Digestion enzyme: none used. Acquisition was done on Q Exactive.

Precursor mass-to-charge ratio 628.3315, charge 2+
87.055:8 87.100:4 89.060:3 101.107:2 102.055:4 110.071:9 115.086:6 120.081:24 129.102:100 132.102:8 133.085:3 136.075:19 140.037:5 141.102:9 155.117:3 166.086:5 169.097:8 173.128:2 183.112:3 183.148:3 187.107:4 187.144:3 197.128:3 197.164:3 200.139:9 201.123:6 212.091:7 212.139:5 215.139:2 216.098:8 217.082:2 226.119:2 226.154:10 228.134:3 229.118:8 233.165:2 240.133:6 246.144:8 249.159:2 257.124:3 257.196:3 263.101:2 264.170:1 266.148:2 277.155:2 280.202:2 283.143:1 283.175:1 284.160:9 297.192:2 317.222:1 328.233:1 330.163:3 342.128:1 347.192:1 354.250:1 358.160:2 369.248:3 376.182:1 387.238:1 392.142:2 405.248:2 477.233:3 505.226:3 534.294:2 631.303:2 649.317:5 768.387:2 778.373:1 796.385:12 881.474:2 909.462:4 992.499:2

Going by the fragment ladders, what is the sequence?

Precursor: m/z 628.3315; charge: 2+; neutral mass: 1254.648 Da.

y-ion ladder, read starting at the C-terminus, from H2O plus a proton (19.018):
y1 132.102: +113.084 = L/I
y2 246.144: +114.042 = N
y3 347.192: +101.048 = T
Remainder from the last y ion to MH+: 908.46 = an unassigned stretch

b ladder (N-terminus first), start = proton (1.007):
b ion 405.248: +404.241 = an unassigned stretch
b ion 534.294: +129.046 = E
b ion 649.317: +115.023 = D
b ion 796.385: +147.068 = F
b ion 909.462: +113.077 = L/I
Whole peptide (MH+, less water) minus the last b ion: 328.18 = an unassigned stretch

Combined: <404.241>EDFLTNL. These steps give only the mass of each gap. L is written for L/I.

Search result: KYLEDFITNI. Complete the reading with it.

KYL accounts for the 404.241 gap (calc. 404.242).
Total: 1254.650 Da calculated, 1254.648 Da from the precursor.

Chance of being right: 0.99
Fragment ions:
87.055 imm. N
101.107 a1
102.055 imm. E
120.081 imm. F
132.102 y1
136.075 imm. Y
228.134 y2-H2O
229.118 y2-NH3
246.144 y2
264.170 a2
330.163 y3-NH3
347.192 y3
358.160 internal LED
376.182 internal DFI
387.238 b3-H2O
392.142 internal EDF
405.248 b3
477.233 internal DFIT
505.226 internal LEDF
534.294 b4
631.303 b5-H2O
649.317 b5
768.387 a6
778.373 b6-H2O
796.385 b6
881.474 a7
909.462 b7
992.499 b8-H2O